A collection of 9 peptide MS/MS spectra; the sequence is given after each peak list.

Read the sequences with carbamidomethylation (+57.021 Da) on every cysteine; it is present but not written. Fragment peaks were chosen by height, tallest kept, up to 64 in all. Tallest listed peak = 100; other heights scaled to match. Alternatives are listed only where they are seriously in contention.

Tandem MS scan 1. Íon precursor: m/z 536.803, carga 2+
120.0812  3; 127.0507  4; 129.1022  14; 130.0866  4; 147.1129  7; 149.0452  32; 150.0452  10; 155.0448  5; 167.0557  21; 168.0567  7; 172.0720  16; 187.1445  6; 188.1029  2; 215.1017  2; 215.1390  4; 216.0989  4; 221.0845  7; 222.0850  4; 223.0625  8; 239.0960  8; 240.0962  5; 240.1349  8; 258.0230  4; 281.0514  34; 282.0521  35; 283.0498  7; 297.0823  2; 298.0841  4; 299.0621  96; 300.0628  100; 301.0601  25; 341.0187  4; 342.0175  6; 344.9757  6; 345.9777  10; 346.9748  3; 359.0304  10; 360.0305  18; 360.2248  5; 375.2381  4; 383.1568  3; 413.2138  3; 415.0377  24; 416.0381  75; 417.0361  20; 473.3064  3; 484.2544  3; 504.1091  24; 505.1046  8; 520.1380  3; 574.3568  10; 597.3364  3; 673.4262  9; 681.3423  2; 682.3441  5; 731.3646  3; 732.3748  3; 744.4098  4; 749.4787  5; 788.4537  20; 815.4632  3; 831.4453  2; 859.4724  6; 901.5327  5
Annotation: y(1) at 147.1129, y(3) at 360.2248, y(4) at 473.3064, y(5) at 574.3568, y(6) at 673.4262, y(7) at 788.4537, y(8) at 901.5327, b(2) at 172.0720, y(1)-H2O at 129.1022, y(1)-NH3 at 130.0866, b(2)-NH3 at 155.0448, b(4)-NH3 at 383.1568
Leading candidate: GNIDVTLNVK
How sure: 0.90

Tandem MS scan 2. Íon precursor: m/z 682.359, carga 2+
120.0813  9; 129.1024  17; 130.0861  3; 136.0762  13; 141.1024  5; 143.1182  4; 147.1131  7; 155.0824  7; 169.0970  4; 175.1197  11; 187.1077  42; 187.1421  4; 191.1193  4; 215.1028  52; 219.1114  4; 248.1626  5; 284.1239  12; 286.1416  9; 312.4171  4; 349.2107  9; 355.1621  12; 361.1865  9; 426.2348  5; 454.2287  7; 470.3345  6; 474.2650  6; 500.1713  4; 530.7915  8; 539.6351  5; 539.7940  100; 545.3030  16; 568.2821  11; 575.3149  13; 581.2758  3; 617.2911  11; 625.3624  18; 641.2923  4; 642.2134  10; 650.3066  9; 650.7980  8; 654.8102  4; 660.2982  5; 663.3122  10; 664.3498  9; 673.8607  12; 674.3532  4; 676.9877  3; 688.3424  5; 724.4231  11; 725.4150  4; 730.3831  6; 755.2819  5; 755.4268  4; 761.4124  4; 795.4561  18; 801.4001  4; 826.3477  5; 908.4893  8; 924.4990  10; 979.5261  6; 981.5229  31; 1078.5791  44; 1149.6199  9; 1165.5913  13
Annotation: y(1) at 147.1131, y(2) at 248.1626, y(3) at 349.2107, y(5) at 625.3624, y(6) at 724.4231, y(7) at 795.4561, y(8) at 924.4990, y(9) at 981.5229, y(10) at 1078.5791, y(10)++ at 539.7940, y(11) at 1149.6199, y(11)++ at 575.3149, b(2) at 215.1028, b(3) at 286.1416, y(1)-H2O at 129.1024, y(1)-NH3 at 130.0861, y(10)-H2O++ at 530.7915, a(2) at 187.1077, int AP-CO at 141.1024, int PG at 155.0824, int AP at 169.0970, int PGE at 284.1239, int APGE at 355.1621, int PGEAV at 454.2287, int PGEAVY at 617.2911, imm(Y) at 136.0762
Leading candidate: DVAPGEAVYITTK
How sure: 0.99

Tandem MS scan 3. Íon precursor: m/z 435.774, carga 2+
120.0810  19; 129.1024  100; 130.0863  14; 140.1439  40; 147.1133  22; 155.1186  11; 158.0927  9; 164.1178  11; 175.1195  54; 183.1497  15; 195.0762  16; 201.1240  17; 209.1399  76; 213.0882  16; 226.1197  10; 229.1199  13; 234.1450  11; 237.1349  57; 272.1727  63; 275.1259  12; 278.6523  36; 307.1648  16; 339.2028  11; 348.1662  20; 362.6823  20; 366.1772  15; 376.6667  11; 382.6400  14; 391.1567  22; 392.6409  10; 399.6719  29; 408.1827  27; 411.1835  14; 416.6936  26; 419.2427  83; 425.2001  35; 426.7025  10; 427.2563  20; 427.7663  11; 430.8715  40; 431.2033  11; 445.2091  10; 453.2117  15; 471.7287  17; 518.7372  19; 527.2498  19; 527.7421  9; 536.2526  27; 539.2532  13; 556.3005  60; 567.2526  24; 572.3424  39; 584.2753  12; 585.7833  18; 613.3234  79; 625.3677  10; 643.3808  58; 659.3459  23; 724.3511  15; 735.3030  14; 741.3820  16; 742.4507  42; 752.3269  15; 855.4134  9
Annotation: y(1) at 147.1133, y(2) at 234.1450, y(5) at 572.3424, y(6) at 643.3808, y(7) at 742.4507, y(1)-H2O at 129.1024, y(1)-NH3 at 130.0863, y(6)-H2O at 625.3677
Leading candidate: KVAPQLSK
How sure: 0.90

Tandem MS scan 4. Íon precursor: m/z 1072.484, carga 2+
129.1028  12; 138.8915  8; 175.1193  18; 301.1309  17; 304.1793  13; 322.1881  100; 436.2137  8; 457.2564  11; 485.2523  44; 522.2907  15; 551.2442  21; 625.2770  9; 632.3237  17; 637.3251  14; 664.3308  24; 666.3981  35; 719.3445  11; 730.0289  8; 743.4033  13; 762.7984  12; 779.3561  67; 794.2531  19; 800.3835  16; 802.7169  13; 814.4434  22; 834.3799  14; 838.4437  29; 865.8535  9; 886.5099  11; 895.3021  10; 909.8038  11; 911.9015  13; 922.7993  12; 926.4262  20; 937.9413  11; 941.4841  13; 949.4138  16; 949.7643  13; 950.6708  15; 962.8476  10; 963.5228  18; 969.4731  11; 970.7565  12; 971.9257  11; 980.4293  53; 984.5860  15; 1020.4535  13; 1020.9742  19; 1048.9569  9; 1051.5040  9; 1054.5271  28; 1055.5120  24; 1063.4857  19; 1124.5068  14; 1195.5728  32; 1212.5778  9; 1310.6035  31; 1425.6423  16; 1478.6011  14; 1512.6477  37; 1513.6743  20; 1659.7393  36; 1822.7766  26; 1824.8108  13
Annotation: y(1) at 175.1193, y(5) at 666.3981, y(7) at 838.4437, y(11) at 1195.5728, y(12) at 1310.6035, y(13) at 1425.6423, y(14) at 1512.6477, y(15) at 1659.7393, y(16) at 1822.7766, y(16)++ at 911.9015, y(17)++ at 980.4293, b(3) at 322.1881, b(4) at 485.2523, b(5) at 632.3237, b(6) at 719.3445, b(7) at 834.3799, b(8) at 949.4138, b(9) at 1020.4535, b(14) at 1478.6011, y(17)-NH3++ at 971.9257, b(3)-H2O at 304.1793, a(4) at 457.2564, precursor-H2O++ at 1063.4857, int HY at 301.1309
Leading candidate: ALHYFSDDAGNDGDKTYVR
How sure: 0.99

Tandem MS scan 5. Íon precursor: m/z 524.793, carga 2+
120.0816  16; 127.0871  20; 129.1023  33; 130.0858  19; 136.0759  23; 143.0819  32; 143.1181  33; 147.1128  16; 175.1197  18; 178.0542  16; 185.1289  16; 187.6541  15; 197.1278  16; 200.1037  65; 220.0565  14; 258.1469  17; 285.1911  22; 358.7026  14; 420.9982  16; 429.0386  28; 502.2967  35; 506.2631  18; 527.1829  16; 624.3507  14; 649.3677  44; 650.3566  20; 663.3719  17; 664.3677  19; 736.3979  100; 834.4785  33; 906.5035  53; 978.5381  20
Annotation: y(1) at 147.1128, y(5) at 502.2967, y(6) at 649.3677, y(7) at 736.3979, y(9) at 906.5035, b(2) at 143.0819, b(3) at 200.1037, y(1)-H2O at 129.1023, y(1)-NH3 at 130.0858, y(2)-NH3 at 258.1469, imm(F) at 120.0816
Leading candidate: AAGLSFGAVQK
How sure: 0.99

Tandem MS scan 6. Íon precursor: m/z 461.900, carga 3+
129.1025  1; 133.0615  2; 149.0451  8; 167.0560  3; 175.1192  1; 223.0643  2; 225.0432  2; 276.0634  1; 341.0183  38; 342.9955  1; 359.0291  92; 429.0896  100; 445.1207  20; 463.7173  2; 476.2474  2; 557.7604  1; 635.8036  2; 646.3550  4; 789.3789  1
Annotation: y(1) at 175.1192, y(7) at 789.3789, y(8)++ at 463.7173, y(10)++ at 557.7604, y(12)++ at 635.8036
Leading candidate: LGVSTHDDAELAR
How sure: 0.90

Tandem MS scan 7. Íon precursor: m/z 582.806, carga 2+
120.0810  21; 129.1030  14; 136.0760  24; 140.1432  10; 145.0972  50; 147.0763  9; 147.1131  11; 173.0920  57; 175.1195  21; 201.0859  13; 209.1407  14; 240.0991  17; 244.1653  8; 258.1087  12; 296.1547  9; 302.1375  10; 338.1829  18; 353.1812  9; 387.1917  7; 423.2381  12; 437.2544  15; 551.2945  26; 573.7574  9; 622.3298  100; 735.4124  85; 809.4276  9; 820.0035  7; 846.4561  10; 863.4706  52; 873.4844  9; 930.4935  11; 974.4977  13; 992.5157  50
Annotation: y(1) at 175.1195, y(2) at 338.1829, y(3) at 437.2544, y(4) at 551.2945, y(5) at 622.3298, y(6) at 735.4124, y(7) at 863.4706, y(8) at 992.5157, b(2) at 173.0920, b(3) at 302.1375, y(7)-NH3 at 846.4561, y(8)-H2O at 974.4977, b(8)-H2O at 809.4276, a(2) at 145.0972, int AE at 201.0859, int EQ-H2O at 240.0991, int EQ at 258.1087, imm(Y) at 136.0760
Leading candidate: TAEQLANVYR
How sure: 0.99

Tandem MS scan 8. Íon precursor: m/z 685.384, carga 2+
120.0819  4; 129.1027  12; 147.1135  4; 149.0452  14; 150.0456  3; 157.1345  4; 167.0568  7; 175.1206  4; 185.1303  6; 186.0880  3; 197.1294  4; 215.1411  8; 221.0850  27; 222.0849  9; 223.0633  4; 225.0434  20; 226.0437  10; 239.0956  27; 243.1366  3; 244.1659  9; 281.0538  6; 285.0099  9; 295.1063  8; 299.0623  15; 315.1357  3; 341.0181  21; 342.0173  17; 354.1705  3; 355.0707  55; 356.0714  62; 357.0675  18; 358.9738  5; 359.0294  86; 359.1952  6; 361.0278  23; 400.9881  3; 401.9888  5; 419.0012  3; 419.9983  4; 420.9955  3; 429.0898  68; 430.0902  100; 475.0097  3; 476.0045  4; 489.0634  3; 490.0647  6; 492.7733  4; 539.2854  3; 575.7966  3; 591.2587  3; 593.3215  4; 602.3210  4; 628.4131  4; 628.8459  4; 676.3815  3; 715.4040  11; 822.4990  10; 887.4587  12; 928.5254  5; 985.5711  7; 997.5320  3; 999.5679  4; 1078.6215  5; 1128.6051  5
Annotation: y(1) at 175.1206, y(6) at 628.4131, y(8) at 822.4990, y(9) at 985.5711, y(11)++ at 593.3215, y(12)++ at 628.8459, b(2) at 185.1303, a(2) at 157.1345, precursor-H2O++ at 676.3815
Leading candidate: LAEAYGHVGIAIR
How sure: 0.90

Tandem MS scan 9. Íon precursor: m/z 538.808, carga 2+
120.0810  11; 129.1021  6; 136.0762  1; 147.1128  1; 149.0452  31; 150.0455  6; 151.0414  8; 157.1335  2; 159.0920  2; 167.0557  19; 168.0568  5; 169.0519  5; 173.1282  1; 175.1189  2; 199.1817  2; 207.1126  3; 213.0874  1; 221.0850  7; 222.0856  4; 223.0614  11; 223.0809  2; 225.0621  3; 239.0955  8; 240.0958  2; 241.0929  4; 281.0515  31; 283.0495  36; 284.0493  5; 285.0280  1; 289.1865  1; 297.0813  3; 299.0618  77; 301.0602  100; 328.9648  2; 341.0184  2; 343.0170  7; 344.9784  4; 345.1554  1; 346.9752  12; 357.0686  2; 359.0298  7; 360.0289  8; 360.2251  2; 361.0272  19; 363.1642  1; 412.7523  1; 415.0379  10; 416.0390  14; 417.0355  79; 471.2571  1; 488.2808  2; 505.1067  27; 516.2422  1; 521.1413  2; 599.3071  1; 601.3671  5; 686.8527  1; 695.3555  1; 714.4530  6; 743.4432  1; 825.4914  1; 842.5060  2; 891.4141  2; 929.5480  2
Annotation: y(1) at 147.1128, y(3) at 289.1865, y(4) at 360.2251, y(5) at 488.2808, y(6) at 601.3671, y(7) at 714.4530, y(8) at 842.5060, y(9) at 929.5480, b(3) at 363.1642, y(1)-H2O at 129.1021, y(5)-NH3 at 471.2571, y(8)-NH3 at 825.4914, b(3)-H2O at 345.1554, a(2) at 207.1126, imm(F) at 120.0810
Leading candidate: FSQLLQAAAK
How sure: 0.90

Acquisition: Protease used: trypsin. Spectra were recorded on LTQ Orbitrap Elite using HCD fragmentation.